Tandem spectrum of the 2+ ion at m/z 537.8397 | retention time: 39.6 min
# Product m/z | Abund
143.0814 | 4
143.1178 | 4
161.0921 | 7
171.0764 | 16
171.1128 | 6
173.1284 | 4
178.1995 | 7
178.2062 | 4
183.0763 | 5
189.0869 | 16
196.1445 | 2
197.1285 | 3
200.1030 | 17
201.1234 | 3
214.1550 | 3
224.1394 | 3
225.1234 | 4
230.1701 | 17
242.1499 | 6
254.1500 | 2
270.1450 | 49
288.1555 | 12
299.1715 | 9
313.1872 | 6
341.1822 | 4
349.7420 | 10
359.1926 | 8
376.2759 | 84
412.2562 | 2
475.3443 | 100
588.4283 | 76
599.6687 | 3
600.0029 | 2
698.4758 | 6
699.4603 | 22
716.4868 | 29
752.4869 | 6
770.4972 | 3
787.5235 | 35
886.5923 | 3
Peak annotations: 376.2759 y(1)+, 475.3443 y(2)+, 588.4283 y(3)+, 716.4868 y(4)+, 787.5235 y(5)+, 886.5923 y(6)+, 189.0869 b(2)+, 288.1555 b(3)+, 359.1926 b(4)+, 698.4758 y(4)-H2O+, 699.4603 y(4)-NH3+, 770.4972 y(5)-NH3+, 171.0764 b(2)-H2O+, 270.1450 b(3)-H2O+, 341.1822 b(4)-H2O+, 161.0921 a(2)+, 143.1178 int VA-CO, 171.1128 int VA, 173.1284 int TV-CO, 200.1030 int AQ, 201.1234 int TV, 214.1550 int QL-CO, 242.1499 int QL, 299.1715 int VAQ, 313.1872 int AQL, 412.2562 int VAQL, 230.1701 intact tag
Suggested sequence: STVAQLVK(tmt)
Confidence: almost certain, 99%
Molecular formula: C45[13C]4H88N11[15N]O14
Precursor mass error: +0.1 ppm
Intensity explained: 91%
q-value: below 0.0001
Protein: ATP synthase F(1) complex subunit alpha, mitochondrial (Atp5f1a, Q03265)
Location: 254-261
Organism: Mus musculus
Measured neutral mass: 1073.665 Da

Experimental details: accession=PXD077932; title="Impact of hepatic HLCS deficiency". Taxonomy: Mus musculus. Conditions of this sample: run type: fraction series; material: liver; genotype: Hlcs floxed; time: 24 h fasted; tmt mix: eGFP-injected control and iCre-injected Hlcs liver knockout; fraction: 15. Protease for the digest: trypsin. Spectra from Orbitrap Fusion Lumos, fragmentation method HCD.